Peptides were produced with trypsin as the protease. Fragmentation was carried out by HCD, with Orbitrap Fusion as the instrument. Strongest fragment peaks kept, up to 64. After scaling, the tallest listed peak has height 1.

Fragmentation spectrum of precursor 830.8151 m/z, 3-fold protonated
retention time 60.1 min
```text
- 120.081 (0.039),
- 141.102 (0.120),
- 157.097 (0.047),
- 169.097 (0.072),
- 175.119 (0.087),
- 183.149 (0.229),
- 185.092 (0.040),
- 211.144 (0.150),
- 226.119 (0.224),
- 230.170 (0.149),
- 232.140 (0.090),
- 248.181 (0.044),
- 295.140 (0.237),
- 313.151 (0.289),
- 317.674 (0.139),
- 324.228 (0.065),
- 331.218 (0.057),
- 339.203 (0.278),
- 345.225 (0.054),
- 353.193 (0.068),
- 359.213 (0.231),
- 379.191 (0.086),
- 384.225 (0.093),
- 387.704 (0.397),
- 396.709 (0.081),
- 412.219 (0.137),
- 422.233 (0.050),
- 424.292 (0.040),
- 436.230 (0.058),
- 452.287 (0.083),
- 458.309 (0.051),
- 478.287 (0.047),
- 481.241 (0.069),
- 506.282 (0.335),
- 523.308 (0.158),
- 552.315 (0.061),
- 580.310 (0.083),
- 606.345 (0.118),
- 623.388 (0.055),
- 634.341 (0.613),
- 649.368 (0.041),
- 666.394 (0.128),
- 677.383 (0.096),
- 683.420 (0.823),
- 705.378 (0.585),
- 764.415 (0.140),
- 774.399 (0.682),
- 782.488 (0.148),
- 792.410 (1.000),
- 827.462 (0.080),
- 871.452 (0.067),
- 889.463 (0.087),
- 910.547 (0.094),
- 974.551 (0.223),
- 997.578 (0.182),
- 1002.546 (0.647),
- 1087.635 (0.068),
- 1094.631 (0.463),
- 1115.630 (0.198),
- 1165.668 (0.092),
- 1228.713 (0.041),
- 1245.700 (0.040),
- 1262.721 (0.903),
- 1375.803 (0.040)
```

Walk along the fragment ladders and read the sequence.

The precursor ion (m/z 830.8151, charge 3+) has a neutral mass of 2489.423 Da.

The y series is read from the C-terminus and starts from water plus a proton (19.018):
y1 175.119: +156.101 = R
y2 232.140: +57.021 = G
y3 345.225: +113.085 = L/I
y4 458.309: +113.084 = L/I
y6 683.420: +225.111 = a gap that may be P + Q (this step gives no order)
y7 782.488: +99.068 = V
y8 910.547: +128.059 = Q
y9 997.578: +87.031 = S
y10 1094.631: +97.053 = P
y11 1165.668: +71.037 = A
y12 1262.721: +97.053 = P
y13 1375.803: +113.082 = L/I
Delta (MH+ - last y): 1114.63 = a stretch that the mass alone does not identify

From the N-terminus, the b series, with one proton (1.007) as its origin:
b1 359.213: +358.206 = E with the terminal +229.16
b2 506.282: +147.069 = F
b3 634.341: +128.059 = Q
b4 705.378: +71.037 = A
b5 792.410: +87.032 = S
b6 889.463: +97.053 = P
b7 1002.546: +113.083 = L/I
b8 1115.630: +113.084 = L/I
b9 1228.713: +113.083 = L/I

Reading, N- to C-terminus: (tmt)-EFQASPLLLPAPSQV[225.111 Da]LLGR (unresolved stretches are given as masses). Leu and Ile weigh the same, so both are written L.

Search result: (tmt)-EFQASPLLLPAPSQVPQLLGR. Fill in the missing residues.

- PQ: calculated 225.111, observed 225.111
Calculated mass 2489.421 Da; observed 2489.423 Da.

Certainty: 0.99
Marked peaks: 120.081 is imm F; 141.102 is internal PA-CO; 157.097 is internal SP-CO; 169.097 is internal PA; 175.119 is y_1; 183.149 is internal PL-CO; 185.092 is internal SP; 211.144 is internal PL; 226.119 is internal PQ; 230.170 is intact tag; 232.140 is y_2; 295.140 is internal PSQ-H2O; 313.151 is internal PSQ; 324.228 is internal PLL; 331.218 is a_1; 339.203 is internal PQL; 345.225 is y_3; 359.213 is b_1; 412.219 is internal PSQV; 452.287 is internal PQLL; 458.309 is y_4; 478.287 is a_2; 481.241 is internal PAPSQ; 506.282 is b_2; 580.310 is internal PAPSQV; 606.345 is a_3; 634.341 is b_3; 666.394 is y_6-NH3; 677.383 is a_4; 683.420 is y_6; 705.378 is b_4; 764.415 is a_5; 774.399 is b_5-H2O; 782.488 is y_7; 792.410 is b_5; 871.452 is b_6-H2O; 889.463 is b_6; 910.547 is y_8; 974.551 is a_7; 997.578 is y_9; 1002.546 is b_7; 1087.635 is a_8; 1094.631 is y_10; 1115.630 is b_8; 1165.668 is y_11; 1228.713 is b_9; 1245.700 is y_12-NH3; 1262.721 is y_12; 1375.803 is y_13